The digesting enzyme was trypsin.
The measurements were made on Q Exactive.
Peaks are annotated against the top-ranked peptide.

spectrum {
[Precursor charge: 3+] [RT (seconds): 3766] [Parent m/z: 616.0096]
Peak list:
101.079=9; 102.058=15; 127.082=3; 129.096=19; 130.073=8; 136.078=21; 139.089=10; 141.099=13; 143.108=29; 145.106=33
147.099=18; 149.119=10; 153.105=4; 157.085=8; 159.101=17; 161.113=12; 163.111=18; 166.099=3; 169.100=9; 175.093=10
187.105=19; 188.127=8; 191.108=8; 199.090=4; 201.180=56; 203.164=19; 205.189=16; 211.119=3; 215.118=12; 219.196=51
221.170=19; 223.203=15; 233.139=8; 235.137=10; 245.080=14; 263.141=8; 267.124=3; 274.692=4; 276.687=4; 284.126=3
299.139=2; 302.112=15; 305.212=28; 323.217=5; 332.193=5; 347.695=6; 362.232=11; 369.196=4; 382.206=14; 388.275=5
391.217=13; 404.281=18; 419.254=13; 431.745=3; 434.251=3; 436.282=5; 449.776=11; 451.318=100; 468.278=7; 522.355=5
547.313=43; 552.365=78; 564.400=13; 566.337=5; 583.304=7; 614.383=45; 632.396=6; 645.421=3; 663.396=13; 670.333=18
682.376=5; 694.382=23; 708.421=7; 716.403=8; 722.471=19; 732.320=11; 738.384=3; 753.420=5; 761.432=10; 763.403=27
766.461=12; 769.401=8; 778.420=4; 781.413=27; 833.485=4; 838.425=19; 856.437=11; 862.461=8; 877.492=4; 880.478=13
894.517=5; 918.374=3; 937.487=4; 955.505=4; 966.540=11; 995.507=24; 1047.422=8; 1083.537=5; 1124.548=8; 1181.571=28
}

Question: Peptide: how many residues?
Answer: 12 amino acid residues.

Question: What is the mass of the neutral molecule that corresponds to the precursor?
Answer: A neutral mass of 1845.007 Da follows from (m/z − 1.00728) × 3.

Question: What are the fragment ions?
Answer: 276.687 is y_2(2+), 305.212 is cleaved tag, 362.232 is b_1, 419.254 is b_2, 451.318 is y_1, 547.313 is b_3, 552.365 is y_2, 694.382 is b_4, 722.471 is y_4, 753.420 is a_5, 763.403 is b_5-18, 781.413 is b_5, 880.478 is b_6, 966.540 is y_6, 995.507 is b_7, 1124.548 is b_8, 1181.571 is b_9

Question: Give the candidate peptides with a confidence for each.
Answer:
#1 (+304.21)-GGQFSVDEGITK(+304.21): secure, 99%

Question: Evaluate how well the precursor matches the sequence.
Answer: The calculated m/z equals 616.0104; accordingly, the error equals -1.3 ppm.

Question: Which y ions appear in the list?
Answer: y1, y2, y4 and y6.

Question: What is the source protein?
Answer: Putative glycoside hydrolase family 18, catalytic domain, glycoside hydrolase superfamily (Lalb_Chr13g0301101, A0A6A4PJN2, Lupinus albus), residues 228 to 239; it is shared, with other genes numbering 1.